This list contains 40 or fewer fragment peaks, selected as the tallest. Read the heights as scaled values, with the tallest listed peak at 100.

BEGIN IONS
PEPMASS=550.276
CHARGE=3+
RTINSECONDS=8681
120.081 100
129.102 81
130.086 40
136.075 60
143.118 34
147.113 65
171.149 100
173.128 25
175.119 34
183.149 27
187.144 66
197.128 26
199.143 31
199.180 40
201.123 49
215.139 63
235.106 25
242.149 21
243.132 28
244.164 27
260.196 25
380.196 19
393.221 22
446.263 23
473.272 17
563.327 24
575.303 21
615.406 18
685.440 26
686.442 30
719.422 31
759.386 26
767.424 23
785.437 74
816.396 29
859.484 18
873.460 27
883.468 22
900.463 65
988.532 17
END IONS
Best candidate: LERM(ox)DEDELELLK
Confidence in the match: confident
Modifications: oxidation on M4; Molecular formula: C69H117N17O27S; Monoisotopic mass: 1647.8026 Da; Share of listed intensity explained: 26%; Bond coverage: 5 of 12; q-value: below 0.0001; Protein match: Thioredoxin domain-containing protein 9 (txndc9, Q7ZVX9); Neutral mass: 1647.806 Da; Order not fixed by the main ion series: L1-E2, R3-E8, L9-E10
Peak labels: y(1) (147.11); y(2) (260.20); y(3) 2+ (187.14); y(5) (615.41); b(2) (243.13); y(1)-H2O (129.10); y(1)-NH3 (130.09); a(2) (215.14)

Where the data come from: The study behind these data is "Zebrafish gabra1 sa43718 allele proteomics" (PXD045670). The biological source of the sample is Danio rerio. The sample: material: whole brain homogenate. Cleaved with trypsin. The instrument in this experiment was Q Exactive.